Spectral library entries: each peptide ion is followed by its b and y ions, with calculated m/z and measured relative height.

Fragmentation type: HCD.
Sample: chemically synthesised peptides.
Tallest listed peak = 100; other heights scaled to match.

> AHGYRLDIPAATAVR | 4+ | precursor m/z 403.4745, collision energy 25
173.116 [2] [y3^2+]
175.119 [14] [y1]
209.103 [18] [b2]
223.640 [12] [y4^2+]
259.158 [2] [y5^2+]
266.125 [1] [b3]
274.187 [23] [y2]
294.677 [1] [y6^2+]
341.851 [1] [b9^3+]
345.224 [43] [y3]
407.204 [35] [b7^2+]
422.891 [2] [b12^3+]
446.272 [48] [y4]
457.259 [1] [y9^2+]
463.746 [100] [b8^2+]
512.272 [27] [b9^2+]
513.951 [3] [y14^3+]
517.309 [20] [y5]
547.791 [69] [b10^2+]
583.309 [14] [b11^2+]
588.346 [5] [y6]
633.833 [2] [b12^2+]
813.400 [4] [b7]
926.484 [11] [b8]

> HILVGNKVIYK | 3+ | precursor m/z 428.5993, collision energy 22
147.113 [30] [y1]
251.150 [38] [b2]
261.668 [5] [y4^2+]
310.176 [25] [y2]
325.715 [10] [y5^2+]
364.234 [19] [b3]
381.735 [4] [b7^2+]
382.737 [12] [y6^2+]
411.248 [11] [y7^2+]
423.260 [100] [y3]
431.269 [31] [b8^2+]
460.782 [8] [y8^2+]
463.303 [20] [b4]
487.811 [20] [b9^2+]
517.324 [54] [y9^2+]
520.324 [15] [b5]
522.329 [50] [y4]
569.343 [16] [b10^2+]
573.866 [40] [y10^2+]
634.367 [18] [b6]
650.424 [5] [y5]
762.462 [10] [b7]
821.488 [10] [y7]

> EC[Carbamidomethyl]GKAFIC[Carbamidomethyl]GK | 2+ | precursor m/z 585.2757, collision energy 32
147.113 [63] [y1]
204.134 [63] [y2]
290.081 [21] [b2]
364.165 [99] [y3]
412.228 [7] [y7^2+]
440.739 [20] [y8^2+]
477.249 [43] [y4]
520.754 [66] [y9^2+]
546.234 [8] [b5]
624.317 [43] [y5]
693.302 [14] [b6]
695.354 [100] [y6]
806.387 [7] [b7]
823.449 [20] [y7]
880.471 [82] [y8]
1023.439 [8] [b9]

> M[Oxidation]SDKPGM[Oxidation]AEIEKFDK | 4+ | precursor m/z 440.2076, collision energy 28
147.113 [23] [y1]
235.075 [5] [b2]
262.140 [8] [y2]
269.155 [6] [y4^2+]
333.676 [3] [y5^2+]
390.219 [24] [y6^2+]
395.194 [2] [y10^3+]
409.208 [21] [y3]
425.675 [3] [b8^2+]
427.545 [23] [y11^3+]
454.740 [8] [y7^2+]
470.243 [27] [y12^3+]
490.197 [6] [b9^2+]
490.258 [39] [y8^2+]
508.585 [24] [y13^3+]
537.303 [18] [y4]
537.596 [50] [y14^3+]
563.776 [10] [y9^2+]
592.287 [8] [y10^2+]
640.813 [100] [y11^2+]
666.346 [18] [y5]
704.861 [3] [y12^2+]
762.374 [2] [y13^2+]
779.430 [16] [y6]
908.472 [5] [y7]
979.509 [3] [y8]

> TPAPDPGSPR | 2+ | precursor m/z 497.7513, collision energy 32
175.119 [1] [y1]
199.108 [30] [b2]
257.143 [7] [y5^2+]
270.145 [27] [b3]
272.172 [2] [y2]
314.656 [1] [y6^2+]
363.182 [29] [y7^2+]
398.701 [9] [y8^2+]
416.225 [1] [y4]
447.227 [12] [y9^2+]
482.225 [6] [b5]
513.278 [100] [y5]
628.305 [6] [y6]
725.358 [44] [y7]
796.395 [18] [y8]
893.448 [2] [y9]

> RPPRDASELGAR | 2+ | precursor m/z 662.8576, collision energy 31
175.119 [19] [y1]
254.161 [9] [b2]
416.262 [22] [y4]
507.315 [8] [b4]
545.304 [7] [y5]
575.802 [15] [b11^2+]
584.807 [100] [y11^2+]
622.342 [21] [b5]
703.373 [34] [y7]
818.400 [14] [y8]
909.454 [9] [b8]
1071.554 [4] [y10]
1150.596 [10] [b11]
1168.607 [13] [y11]

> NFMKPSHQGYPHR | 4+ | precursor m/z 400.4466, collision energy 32
156.593 [1] [y2^2+]
175.119 [50] [y1]
205.119 [23] [y3^2+]
262.119 [6] [b2]
286.651 [2] [y4^2+]
298.816 [3] [y7^3+]
312.178 [27] [y2]
360.177 [9] [y9^3+]
379.191 [3] [y6^2+]
393.159 [3] [b3]
402.876 [4] [y10^3+]
409.231 [100] [y3]
421.703 [2] [b7^2+]
447.720 [34] [y7^2+]
485.732 [1] [b8^2+]
491.236 [17] [y8^2+]
514.243 [2] [b9^2+]
539.763 [52] [y9^2+]
572.294 [11] [y4]
603.810 [19] [y10^2+]
629.315 [69] [y5]
644.301 [3] [b11^2+]
669.330 [3] [y11^2+]
757.374 [42] [y6]
894.433 [9] [y7]
981.465 [11] [y8]
1078.518 [6] [y9]

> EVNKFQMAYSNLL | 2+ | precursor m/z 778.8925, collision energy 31
132.102 [13] [y1]
229.118 [38] [b2]
245.186 [100] [y2]
343.161 [15] [b3]
359.229 [10] [y3]
373.695 [4] [b6^2+]
439.215 [23] [b7^2+]
446.261 [15] [y4]
471.256 [21] [b4]
474.734 [51] [b8^2+]
556.266 [16] [b9^2+]
599.782 [21] [b10^2+]
609.324 [14] [y5]
618.325 [42] [b5]
656.803 [9] [b11^2+]
713.345 [69] [b12^2+]
746.383 [57] [b6]
811.402 [7] [y7]
877.424 [51] [b7]
948.461 [100] [b8]
1111.524 [46] [b9]
1198.556 [30] [b10]
1312.599 [51] [b11]
1328.667 [8] [y11]

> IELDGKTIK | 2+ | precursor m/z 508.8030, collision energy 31
147.113 [31] [y1]
243.134 [83] [b2]
260.197 [7] [y2]
331.198 [2] [y6^2+]
356.218 [3] [b3]
361.245 [7] [y3]
387.740 [15] [y7^2+]
452.261 [17] [y8^2+]
471.245 [2] [b4]
546.361 [23] [y5]
656.361 [2] [b6]
661.388 [36] [y6]
757.409 [7] [b7]
774.472 [100] [y7]
870.493 [3] [b8]
903.515 [40] [y8]